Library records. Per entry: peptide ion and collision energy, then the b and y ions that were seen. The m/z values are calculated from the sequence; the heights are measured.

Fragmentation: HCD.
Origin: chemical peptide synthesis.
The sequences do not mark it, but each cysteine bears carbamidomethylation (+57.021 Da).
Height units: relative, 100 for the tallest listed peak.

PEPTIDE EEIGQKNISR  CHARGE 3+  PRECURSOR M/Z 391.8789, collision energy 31
175.119: 29 "y1" / 259.092: 9 "b2" / 262.151: 33 "y2" / 309.190: 17 "y5(2+)"
375.235: 24 "y3" / 401.730: 100 "y7(2+)" / 458.272: 28 "y8(2+)" / 489.278: 50 "y4"
617.373: 35 "y5"

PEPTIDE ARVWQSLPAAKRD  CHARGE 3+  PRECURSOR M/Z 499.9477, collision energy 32
134.045: 2 "y1" / 228.146: 1 "b2" / 257.150: 1 "b4(2+)" / 280.661: 1 "y5(2+)"
290.146: 1 "y2" / 321.180: 7 "b5(2+)" / 327.214: 1 "b3" / 329.188: 43 "y6(2+)"
364.696: 10 "b6(2+)" / 418.241: 2 "y3" / 421.238: 1 "b7(2+)" / 489.278: 10 "y4"
513.293: 5 "b4" / 560.315: 14 "y5" / 641.352: 11 "b5" / 657.368: 100 "y6"
728.384: 39 "b6" / 841.468: 14 "b7" / 857.484: 2 "y8"

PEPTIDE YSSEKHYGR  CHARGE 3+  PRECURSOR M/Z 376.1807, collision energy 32
175.119: 37 "y1" / 232.140: 17 "y2" / 266.635: 24 "y4(2+)" / 395.204: 84 "y3"
438.720: 16 "y7(2+)" / 482.236: 42 "y8(2+)" / 532.263: 100 "y4" / 660.358: 28 "y5"

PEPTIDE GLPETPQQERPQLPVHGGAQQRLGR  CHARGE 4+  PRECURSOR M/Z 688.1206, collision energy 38
171.113: 9 "b2" / 175.119: 22 "y1" / 268.166: 5 "b3" / 471.765: 9 "y9(2+)"
540.294: 17 "y10(2+)" / 590.671: 5 "y16(3+)" / 633.685: 7 "y17(3+)" / 638.355: 17 "y12(2+)"
641.334: 6 "b18(3+)" / 676.372: 13 "y18(3+)" / 719.058: 12 "y19(3+)" / 751.409: 100 "y20(3+)"
785.091: 43 "y21(3+)" / 786.412: 7 "b14(2+)" / 807.453: 15 "y15(2+)" / 828.106: 26 "y22(3+)"
860.456: 30 "y23(3+)" / 885.501: 5 "y8" / 885.503: 5 "y16(2+)" / 942.523: 7 "y9"

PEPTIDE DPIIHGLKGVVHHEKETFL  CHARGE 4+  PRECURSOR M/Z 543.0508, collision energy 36
132.102: 100 "y1" / 213.087: 75 "b2" / 279.170: 56 "y2" / 317.171: 1 "b6(2+)"
326.171: 53 "b3" / 437.761: 2 "b8(2+)" / 439.255: 10 "b4" / 452.232: 67 "y7(2+)"
466.272: 3 "b9(2+)" / 509.261: 5 "y4" / 512.956: 3 "y13(3+)" / 515.806: 2 "b10(2+)"
520.762: 16 "y8(2+)" / 531.963: 11 "y14(3+)" / 565.340: 4 "b11(2+)" / 570.296: 5 "y9(2+)"
577.649: 97 "y15(3+)" / 597.328: 4 "b16(3+)" / 615.344: 72 "y16(3+)" / 631.011: 6 "b17(3+)"
633.870: 6 "b12(2+)" / 637.356: 9 "y5" / 648.341: 29 "y11(2+)" / 653.039: 58 "y17(3+)"
680.034: 4 "b18(3+)" / 685.390: 11 "y18(3+)" / 712.388: 10 "y12(2+)" / 746.420: 4 "b7"
766.398: 11 "y6" / 766.920: 3 "b14(2+)" / 768.930: 3 "y13(2+)" / 797.441: 27 "y14(2+)"
830.968: 4 "b15(2+)" / 865.970: 14 "y15(2+)" / 903.457: 11 "y7" / 1040.516: 4 "y8"

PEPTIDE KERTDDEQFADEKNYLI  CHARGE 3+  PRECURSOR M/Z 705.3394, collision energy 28
132.102: 64 "y1" / 245.186: 39 "y2" / 258.145: 9 "b2" / 258.150: 9 "b4(2+)"
373.177: 33 "b6(2+)" / 437.699: 20 "b7(2+)" / 501.728: 91 "b8(2+)" / 575.262: 65 "b9(2+)"
610.781: 43 "b10(2+)" / 630.321: 15 "b5" / 650.387: 8 "y5" / 668.294: 33 "b11(2+)"
732.815: 15 "b12(2+)" / 745.348: 23 "b6" / 779.430: 14 "y6" / 796.863: 37 "b13(2+)"
853.884: 41 "b14(2+)" / 874.390: 21 "b7" / 894.457: 28 "y7" / 935.416: 100 "b15(2+)"
965.494: 23 "y8" / 991.958: 67 "b16(2+)" / 1002.449: 27 "b8" / 1112.562: 14 "y9"

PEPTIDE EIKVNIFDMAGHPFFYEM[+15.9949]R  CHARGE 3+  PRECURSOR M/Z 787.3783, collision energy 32
175.119: 10 "y1" / 243.134: 8 "b2" / 322.154: 19 "y2" / 371.229: 8 "b3"
451.197: 5 "y3" / 470.297: 26 "b4" / 503.229: 27 "y7(2+)" / 571.758: 8 "y8(2+)"
584.340: 2 "b5" / 600.269: 2 "y9(2+)" / 614.260: 10 "y4" / 635.787: 5 "y10(2+)"
678.342: 2 "b12(2+)" / 701.308: 18 "y11(2+)" / 758.821: 8 "y12(2+)" / 761.329: 18 "y5"
832.355: 32 "y13(2+)" / 888.897: 12 "y14(2+)" / 908.397: 12 "y6" / 945.919: 36 "y15(2+)"
959.520: 7 "b8" / 995.453: 26 "y16(2+)" / 1005.450: 100 "y7" / 1059.500: 8 "y17(2+)"
1142.509: 6 "y8" / 1199.530: 9 "y9" / 1218.619: 7 "b11" / 1270.567: 6 "y10"
1355.678: 2 "b12" / 1401.608: 2 "y11"

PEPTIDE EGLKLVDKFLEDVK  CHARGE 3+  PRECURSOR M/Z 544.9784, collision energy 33
147.113: 35 "y1" / 187.071: 7 "b2" / 246.181: 100 "y2" / 300.155: 3 "b3"
302.171: 1 "y5(2+)" / 361.208: 7 "y3" / 375.705: 5 "y6(2+)" / 428.250: 3 "b4"
439.753: 7 "y7(2+)" / 442.266: 1 "b8(2+)" / 490.251: 18 "y4" / 497.266: 4 "y8(2+)"
515.800: 5 "b9(2+)" / 541.334: 7 "b5" / 546.800: 4 "y9(2+)" / 572.342: 3 "b10(2+)"
603.335: 43 "y5" / 603.342: 43 "y10(2+)" / 636.864: 2 "b11(2+)" / 640.403: 7 "b6"
667.390: 7 "y11(2+)" / 694.377: 20 "b12(2+)" / 723.932: 2 "y12(2+)" / 743.911: 1 "b13(2+)"
750.403: 27 "y6" / 752.443: 4 "y13(2+)" / 755.430: 7 "b7" / 878.498: 3 "y7"
883.525: 3 "b8" / 993.525: 3 "y8" / 1030.593: 1 "b9" / 1092.594: 1 "y9"
1205.678: 1 "y10"

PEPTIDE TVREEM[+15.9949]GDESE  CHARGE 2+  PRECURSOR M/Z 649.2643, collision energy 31
148.060: 53 "y1" / 201.123: 12 "b2" / 235.092: 100 "y2" / 308.158: 1 "b5(2+)"
357.224: 11 "b3" / 364.135: 4 "y3" / 381.676: 6 "b6(2+)" / 410.187: 2 "b7(2+)"
467.700: 28 "b8(2+)" / 479.162: 1 "y4" / 486.267: 5 "b4" / 532.222: 14 "b9(2+)"
536.183: 3 "y5" / 575.738: 12 "b10(2+)" / 615.310: 17 "b5" / 683.219: 2 "y6"
762.345: 23 "b6" / 819.367: 11 "b7" / 934.393: 35 "b8" / 941.304: 1 "y8"
1063.436: 49 "b9" / 1097.405: 7 "y9" / 1150.468: 13 "b10" / 1196.474: 1 "y10"

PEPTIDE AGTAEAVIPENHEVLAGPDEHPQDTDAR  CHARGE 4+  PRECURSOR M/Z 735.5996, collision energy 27
129.066: 1 "b2" / 175.119: 1 "y1" / 230.114: 10 "b3" / 246.156: 35 "y2"
301.151: 7 "b4" / 395.171: 1 "y10(3+)" / 401.688: 3 "y7(2+)" / 430.193: 7 "b5"
462.231: 3 "y4" / 470.218: 3 "y8(2+)" / 501.230: 6 "b6" / 534.739: 8 "y9(2+)"
577.258: 1 "y5" / 600.299: 7 "b7" / 629.626: 1 "y17(3+)" / 640.779: 3 "y11(2+)"
667.640: 4 "y18(3+)" / 669.289: 8 "y12(2+)" / 704.808: 8 "y13(2+)" / 705.316: 6 "y6"
710.654: 1 "y19(3+)" / 713.343: 5 "b21(3+)" / 743.005: 100 "y20(3+)" / 761.350: 7 "y14(2+)"
780.700: 46 "y21(3+)" / 802.369: 17 "y7" / 810.884: 7 "y15(2+)" / 813.723: 22 "y22(3+)"
837.402: 35 "y23(3+)" / 875.406: 8 "y16(2+)" / 880.416: 20 "y24(3+)" / 904.095: 5 "y25(3+)"
937.778: 1 "y26(3+)" / 939.428: 1 "y8" / 943.935: 3 "y17(2+)" / 1000.956: 1 "y18(2+)"
1065.478: 1 "y19(2+)" / 1069.511: 1 "b21(2+)" / 1114.004: 27 "y20(2+)" / 1170.546: 2 "y21(2+)"
1220.080: 1 "y22(2+)" / 1280.550: 1 "y11" / 1337.572: 1 "y12"

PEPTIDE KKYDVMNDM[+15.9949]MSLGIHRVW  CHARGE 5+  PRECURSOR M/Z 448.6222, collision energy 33
129.102: 100 "b2(2+)" / 205.097: 55 "y1" / 257.197: 12 "b2" / 268.147: 8 "b4(2+)"
299.166: 65 "y4(2+)" / 304.166: 6 "y2" / 317.682: 5 "b5(2+)" / 355.708: 18 "y5(2+)"
383.202: 8 "b6(2+)" / 384.219: 55 "y6(2+)" / 420.261: 6 "b3" / 440.223: 16 "b7(2+)"
440.761: 45 "y7(2+)" / 454.222: 2 "y11(3+)" / 460.267: 47 "y3" / 484.277: 68 "y8(2+)"
497.737: 61 "b8(2+)" / 535.287: 12 "b4" / 549.797: 26 "y9(2+)" / 571.254: 6 "b9(2+)"
597.326: 96 "y4" / 634.356: 15 "b5" / 710.410: 13 "y5" / 765.396: 8 "b6"
767.431: 73 "y6" / 880.515: 11 "y7" / 967.547: 8 "y8" / 1098.588: 2 "y9"

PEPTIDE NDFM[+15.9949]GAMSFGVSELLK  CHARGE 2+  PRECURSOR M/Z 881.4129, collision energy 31
147.113: 21 "y1" / 230.077: 56 "b2" / 260.197: 27 "y2" / 373.281: 9 "y3"
377.146: 75 "b3" / 502.324: 12 "y4" / 524.181: 22 "b4" / 589.356: 43 "y5"
652.240: 15 "b6" / 745.445: 39 "y7" / 892.514: 44 "y8" / 979.546: 83 "y9"
1110.586: 75 "y10" / 1181.623: 22 "y11" / 1238.645: 100 "y12" / 1385.680: 22 "y13"

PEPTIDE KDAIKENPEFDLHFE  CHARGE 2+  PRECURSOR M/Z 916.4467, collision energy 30
148.060: 2 "y1" / 244.129: 32 "b2" / 295.129: 21 "y2" / 315.166: 21 "b3"
428.250: 42 "b4" / 432.188: 87 "y3" / 545.272: 42 "y4" / 556.345: 25 "b5"
586.801: 2 "b10(2+)" / 644.314: 25 "b11(2+)" / 660.299: 18 "y5" / 685.388: 18 "b6"
700.856: 12 "b12(2+)" / 702.825: 9 "y11(2+)" / 759.367: 4 "y12(2+)" / 769.386: 100 "b13(2+)"
794.886: 14 "y13(2+)" / 799.431: 41 "b7" / 807.367: 16 "y6" / 842.920: 47 "b14(2+)"
852.399: 14 "y14(2+)" / 896.484: 3 "b8" / 936.410: 4 "y7" / 1025.526: 7 "b9"
1033.463: 47 "y8" / 1147.505: 20 "y9" / 1172.595: 6 "b10" / 1276.548: 20 "y10"
1287.622: 23 "b11" / 1400.706: 27 "b12" / 1404.643: 16 "y11"